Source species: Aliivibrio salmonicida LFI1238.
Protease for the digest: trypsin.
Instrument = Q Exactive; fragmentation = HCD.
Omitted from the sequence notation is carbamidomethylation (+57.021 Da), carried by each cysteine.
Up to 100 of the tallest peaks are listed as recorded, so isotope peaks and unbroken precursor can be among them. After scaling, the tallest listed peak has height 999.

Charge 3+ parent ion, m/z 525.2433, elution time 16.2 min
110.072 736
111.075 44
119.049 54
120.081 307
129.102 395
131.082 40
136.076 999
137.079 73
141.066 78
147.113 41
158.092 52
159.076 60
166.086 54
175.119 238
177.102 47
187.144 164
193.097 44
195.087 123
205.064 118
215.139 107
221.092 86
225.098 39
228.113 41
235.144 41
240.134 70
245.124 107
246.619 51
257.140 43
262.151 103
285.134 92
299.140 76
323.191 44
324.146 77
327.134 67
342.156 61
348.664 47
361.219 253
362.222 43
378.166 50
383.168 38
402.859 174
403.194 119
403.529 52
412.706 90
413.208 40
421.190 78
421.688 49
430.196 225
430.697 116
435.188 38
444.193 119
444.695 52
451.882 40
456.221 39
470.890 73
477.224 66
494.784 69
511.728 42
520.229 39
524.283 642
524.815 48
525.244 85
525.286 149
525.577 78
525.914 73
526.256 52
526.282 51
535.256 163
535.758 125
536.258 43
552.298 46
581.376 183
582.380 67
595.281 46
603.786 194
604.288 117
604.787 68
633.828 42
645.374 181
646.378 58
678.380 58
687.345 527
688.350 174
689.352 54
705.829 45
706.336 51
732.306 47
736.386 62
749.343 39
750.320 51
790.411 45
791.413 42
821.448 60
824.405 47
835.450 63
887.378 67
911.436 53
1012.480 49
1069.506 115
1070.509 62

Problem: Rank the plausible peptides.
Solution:
- YGFHGTSHYYVSR (very high)

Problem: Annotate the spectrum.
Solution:
110.072  Imm-H
111.075  Imm-H 13C
120.081  Imm-F
131.082  int GT-CO
136.076  Imm-Y
137.079  Imm-Y 13C
141.066  int GT-H2O
158.092  y1-NH3
159.076  int GT
175.119  y1
193.097  a2
195.087  int HG
221.092  b2
225.098  int SH
245.124  y2-NH3
257.140  int FH-CO
262.151  y2
285.134  int FH
299.140  int YY-CO
327.134  int YY
342.156  int GFH
361.219  y3
362.222  y3 13C
383.168  int HGTS
402.859  y10^3+
403.194  y10^3+ 13C
403.529  y10^3+ 13C2
412.706  y6^2+
413.208  y6^2+ 13C
435.188  b8-H2O^2+
444.193  b8^2+
444.695  b8^2+ 13C
451.882  y11^3+
456.221  y7^2+
470.890  y12^3+
525.244  precursor^3+
525.577  precursor^3+ 13C
525.914  precursor^3+ 13C2
535.256  y9^2+
535.758  y9^2+ 13C
536.258  y9^2+ 13C2
603.786  y10^2+
604.288  y10^2+ 13C
604.787  y10^2+ 13C2
687.345  y5
688.350  y5 13C
689.352  y5 13C2
705.829  y12^2+
706.336  y12^2+ 13C
732.306  b7-H2O
750.320  b7
824.405  y6
887.378  b8
911.436  y7
1012.480  y8
1069.506  y9
1070.509  y9 13C